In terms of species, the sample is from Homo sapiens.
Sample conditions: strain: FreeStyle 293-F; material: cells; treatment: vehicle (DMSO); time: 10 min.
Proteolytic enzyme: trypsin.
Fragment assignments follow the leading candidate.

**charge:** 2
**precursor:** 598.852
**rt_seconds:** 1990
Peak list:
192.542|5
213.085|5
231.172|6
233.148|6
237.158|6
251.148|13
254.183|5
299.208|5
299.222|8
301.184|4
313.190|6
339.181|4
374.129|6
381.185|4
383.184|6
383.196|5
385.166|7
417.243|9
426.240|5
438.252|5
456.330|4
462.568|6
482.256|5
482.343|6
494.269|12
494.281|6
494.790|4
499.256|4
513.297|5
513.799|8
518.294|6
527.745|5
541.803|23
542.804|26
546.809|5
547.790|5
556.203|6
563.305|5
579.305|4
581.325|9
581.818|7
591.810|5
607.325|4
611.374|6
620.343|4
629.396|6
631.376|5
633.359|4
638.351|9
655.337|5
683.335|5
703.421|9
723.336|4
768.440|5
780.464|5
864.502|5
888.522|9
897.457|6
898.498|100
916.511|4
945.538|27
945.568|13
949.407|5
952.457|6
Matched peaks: 417.243 y4; 629.396 y6; 898.498 y9; 513.799 y10^2+; 299.208 b2; 780.464 b7; 482.256 internal PGDLV
Interpretation: (cam)-LKPGDLVGVNK [0.35]
Measured neutral mass: 1195.689 Da